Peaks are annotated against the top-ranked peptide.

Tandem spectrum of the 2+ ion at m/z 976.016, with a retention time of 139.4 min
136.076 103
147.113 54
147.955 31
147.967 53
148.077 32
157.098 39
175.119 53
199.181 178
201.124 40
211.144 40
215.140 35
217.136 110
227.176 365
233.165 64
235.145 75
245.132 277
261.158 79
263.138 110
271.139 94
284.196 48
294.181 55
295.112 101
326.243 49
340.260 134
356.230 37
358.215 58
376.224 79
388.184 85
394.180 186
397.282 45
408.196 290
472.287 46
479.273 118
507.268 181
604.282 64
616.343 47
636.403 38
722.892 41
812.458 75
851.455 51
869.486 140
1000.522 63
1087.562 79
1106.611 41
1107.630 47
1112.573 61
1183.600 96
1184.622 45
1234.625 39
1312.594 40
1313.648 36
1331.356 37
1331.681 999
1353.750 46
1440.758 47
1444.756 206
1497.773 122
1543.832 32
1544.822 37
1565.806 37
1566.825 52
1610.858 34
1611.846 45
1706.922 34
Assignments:
136.076,imm. Y
157.098,int(VG)
175.119,y1+
201.124,int(LS)
211.144,int(LP)
217.136,a2+
235.145,int(YV-CO)
245.132,b2+
263.138,int(YV)
295.112,int(MY)
358.215,y3-NH3+
376.224,int(YVL)
394.180,int(MYV)
408.196,b3+
472.287,y4+
479.273,a4+
507.268,b4+
616.343,y6+
722.892,y14++
812.458,y8+
869.486,y9+
1000.522,y10+
1087.562,y11+
1234.625,y12+
1313.648,y13-H2O+
1331.681,y13+
1444.756,y14+
1543.832,y15+
1706.922,y16+
Proposed sequence: IMYVLPFSMGPVGSPLSR - 0.99
Bonds covered: 12 of 17
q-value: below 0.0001
Species: Mus musculus
Order not shown by the fragments: I1-M2, P11-V12, G13-S14, P15-S17

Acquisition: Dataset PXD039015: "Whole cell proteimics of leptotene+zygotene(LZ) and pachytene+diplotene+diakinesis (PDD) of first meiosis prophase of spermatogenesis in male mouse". Species of origin: Mus musculus. Enzymatic digestion was performed using trypsin. Run on Q Exactive Plus, fragmented with HCD.